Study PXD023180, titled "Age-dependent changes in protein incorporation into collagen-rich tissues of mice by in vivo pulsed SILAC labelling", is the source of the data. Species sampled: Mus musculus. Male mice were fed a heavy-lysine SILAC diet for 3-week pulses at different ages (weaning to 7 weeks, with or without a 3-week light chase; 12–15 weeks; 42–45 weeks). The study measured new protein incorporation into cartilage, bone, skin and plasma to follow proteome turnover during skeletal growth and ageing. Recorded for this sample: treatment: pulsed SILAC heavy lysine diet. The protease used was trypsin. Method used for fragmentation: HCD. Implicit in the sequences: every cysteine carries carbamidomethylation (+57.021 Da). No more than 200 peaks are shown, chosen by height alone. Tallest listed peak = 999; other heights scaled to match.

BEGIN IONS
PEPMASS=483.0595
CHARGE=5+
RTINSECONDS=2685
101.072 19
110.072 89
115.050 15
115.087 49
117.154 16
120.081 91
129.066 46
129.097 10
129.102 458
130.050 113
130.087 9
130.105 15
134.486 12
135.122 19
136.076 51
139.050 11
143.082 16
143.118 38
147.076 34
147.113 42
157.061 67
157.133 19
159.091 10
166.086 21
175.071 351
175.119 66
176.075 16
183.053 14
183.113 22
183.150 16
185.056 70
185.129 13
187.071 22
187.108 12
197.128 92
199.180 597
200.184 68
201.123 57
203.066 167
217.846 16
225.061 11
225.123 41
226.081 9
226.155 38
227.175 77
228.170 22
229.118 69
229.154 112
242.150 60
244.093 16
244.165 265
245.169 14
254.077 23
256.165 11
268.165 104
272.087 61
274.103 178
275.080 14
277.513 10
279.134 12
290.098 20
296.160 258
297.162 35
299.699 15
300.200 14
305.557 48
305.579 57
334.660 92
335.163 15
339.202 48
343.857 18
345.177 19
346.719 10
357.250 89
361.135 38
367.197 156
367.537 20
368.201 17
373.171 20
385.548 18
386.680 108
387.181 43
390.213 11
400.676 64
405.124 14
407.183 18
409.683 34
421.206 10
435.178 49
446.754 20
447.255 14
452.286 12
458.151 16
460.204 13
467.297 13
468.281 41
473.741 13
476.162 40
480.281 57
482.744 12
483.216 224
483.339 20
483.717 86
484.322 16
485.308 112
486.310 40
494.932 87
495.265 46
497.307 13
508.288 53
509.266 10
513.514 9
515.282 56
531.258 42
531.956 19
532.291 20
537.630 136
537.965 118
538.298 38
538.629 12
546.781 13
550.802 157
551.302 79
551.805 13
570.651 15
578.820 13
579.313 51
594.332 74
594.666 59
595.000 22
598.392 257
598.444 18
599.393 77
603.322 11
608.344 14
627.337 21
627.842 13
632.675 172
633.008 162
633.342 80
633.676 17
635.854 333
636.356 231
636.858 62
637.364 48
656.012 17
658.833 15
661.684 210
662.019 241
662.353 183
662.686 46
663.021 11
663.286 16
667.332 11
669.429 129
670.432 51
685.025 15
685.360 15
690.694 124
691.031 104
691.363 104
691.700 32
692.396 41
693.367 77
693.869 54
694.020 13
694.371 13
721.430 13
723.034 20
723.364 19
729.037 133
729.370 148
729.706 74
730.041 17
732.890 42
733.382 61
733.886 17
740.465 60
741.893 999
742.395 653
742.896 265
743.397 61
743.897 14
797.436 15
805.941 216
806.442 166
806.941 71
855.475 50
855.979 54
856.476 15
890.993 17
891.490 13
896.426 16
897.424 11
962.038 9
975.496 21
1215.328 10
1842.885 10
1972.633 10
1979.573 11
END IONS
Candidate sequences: {"LIDSSDAVKPDGIAHIRDFVSR": "99%"}
PTMs: none; Monoisotopic mass: 2410.2605 Da; Mass error: +0.3 ppm; Explained intensity: 65%; Bonds covered: 16 of 21; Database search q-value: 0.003; From protein: Collagen alpha-3(VI) chain (Col6a3, E9PWQ3); Location: 1437-1458; Neutral mass: 2410.261 Da; Residues the ladder does not order: G12-I13, R17-D18, F19-S21
Assignments: Imm-H = 110.07, Imm-F = 120.08, internal-SS-CO = 147.08, internal-SS-H2O = 157.06, internal-IA-CO = 157.13, internal-SS = 175.07, y1 = 175.12, internal-SS M+1 = 176.08, internal-DS-H2O = 185.06, internal-IA = 185.13, internal-DA = 187.07, internal-VS = 187.11, a2 = 199.18, a2 M+1 = 200.18, internal-ID-CO = 201.12, internal-DS = 203.07, internal-KP = 226.16, b2 = 227.18, internal-VK = 228.17, internal-ID = 229.12, internal-GIA = 242.15, internal-DSS-H2O = 272.09, internal-SDA = 274.10, internal-DSS = 290.10, y8³⁺ = 343.86, internal-SSDA = 361.14, y9³⁺ = 367.54, internal-SDAV = 373.17, y6²⁺ = 390.21, internal-DSSD = 405.12, y7²⁺ = 446.75, y7²⁺ M+1 = 447.26, y13³⁺ = 494.93, y13³⁺ M+1 = 495.27, y4 = 508.29, y8²⁺ = 515.28, internal-IRDF = 532.29, y14³⁺ = 537.63, y14³⁺ M+1 = 537.97, y14³⁺ M+2 = 538.30, y14³⁺ M+3 = 538.63, y9²⁺ = 550.80, y9²⁺ M+1 = 551.30, y9²⁺ M+2 = 551.81, y15³⁺ = 570.65, y16³⁺ = 594.33, y16³⁺ M+1 = 594.67, y16³⁺ M+2 = 595.00, y11-NH3²⁺ = 627.34, y11-NH3²⁺ M+1 = 627.84, y17³⁺ = 632.68, y17³⁺ M+1 = 633.01, y17³⁺ M+2 = 633.34, y17³⁺ M+3 = 633.68, y11²⁺ = 635.85, y11²⁺ M+1 = 636.36, y11²⁺ M+2 = 636.86, y11²⁺ M+3 = 637.36, y18³⁺ = 661.68, y18³⁺ M+1 = 662.02, y18³⁺ M+2 = 662.35, y18³⁺ M+3 = 662.69, y19³⁺ = 690.69, y19³⁺ M+1 = 691.03, y19³⁺ M+2 = 691.36, y19³⁺ M+3 = 691.70, y12²⁺ = 693.37, y12²⁺ M+1 = 693.87, y12²⁺ M+2 = 694.37, y20³⁺ = 729.04, y20³⁺ M+1 = 729.37, y20³⁺ M+2 = 729.71, y20³⁺ M+3 = 730.04, y13-H2O²⁺ = 732.89, y13-NH3²⁺ = 733.38, y13-NH3²⁺ M+1 = 733.89, y13²⁺ = 741.89, y13²⁺ M+1 = 742.40, y13²⁺ M+2 = 742.90, y13²⁺ M+3 = 743.40, y14²⁺ = 805.94, y14²⁺ M+1 = 806.44, y14²⁺ M+2 = 806.94, y15²⁺ = 855.48, y15²⁺ M+1 = 855.98, y15²⁺ M+2 = 856.48, y16²⁺ = 890.99, y16²⁺ M+1 = 891.49